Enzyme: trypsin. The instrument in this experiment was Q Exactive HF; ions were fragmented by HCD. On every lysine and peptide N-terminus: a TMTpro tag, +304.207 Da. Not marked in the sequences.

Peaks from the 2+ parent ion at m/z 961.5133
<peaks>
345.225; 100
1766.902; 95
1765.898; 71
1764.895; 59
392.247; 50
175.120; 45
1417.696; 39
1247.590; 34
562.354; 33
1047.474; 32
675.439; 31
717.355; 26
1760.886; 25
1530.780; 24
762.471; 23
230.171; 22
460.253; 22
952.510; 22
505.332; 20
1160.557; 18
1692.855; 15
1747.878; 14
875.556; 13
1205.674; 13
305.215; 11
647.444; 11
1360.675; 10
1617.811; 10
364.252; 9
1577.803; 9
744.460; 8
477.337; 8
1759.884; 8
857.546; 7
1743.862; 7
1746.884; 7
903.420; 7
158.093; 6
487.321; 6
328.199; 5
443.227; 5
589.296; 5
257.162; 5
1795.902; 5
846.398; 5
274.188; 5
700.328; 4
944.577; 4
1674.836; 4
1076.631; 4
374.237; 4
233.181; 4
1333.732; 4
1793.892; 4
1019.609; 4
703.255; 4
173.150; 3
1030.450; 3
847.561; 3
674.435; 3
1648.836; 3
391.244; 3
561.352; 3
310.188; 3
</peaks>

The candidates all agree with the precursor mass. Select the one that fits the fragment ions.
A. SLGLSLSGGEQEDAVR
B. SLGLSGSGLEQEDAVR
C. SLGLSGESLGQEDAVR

A

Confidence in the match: 0.99
Peak identities:
y1-NH3 158.093
y1 175.120
y2-NH3 257.162
y2 274.188
whole tag 305.215
y3-NH3 328.199
y3 345.225
a1 364.252
b1 392.247
y4-NH3 443.227
y4 460.253
a2 477.337
b2-H2O 487.321
b2 505.332
b3 562.354
y5 589.296
a4 647.444
b4 675.439
y6-NH3 700.328
y6 717.355
b5-H2O 744.460
b5 762.471
y7 846.398
a6 847.561
b6-H2O 857.546
b6 875.556
y8 903.420
b7-H2O 944.577
parent-H2O(2+) 952.510
b8 1019.609
y10-NH3 1030.450
y10 1047.474
b9 1076.631
y11 1160.557
b10 1205.674
y12 1247.590
b11 1333.732
y13 1360.675
y14 1417.696
y15 1530.780
b13 1577.803
b14 1648.836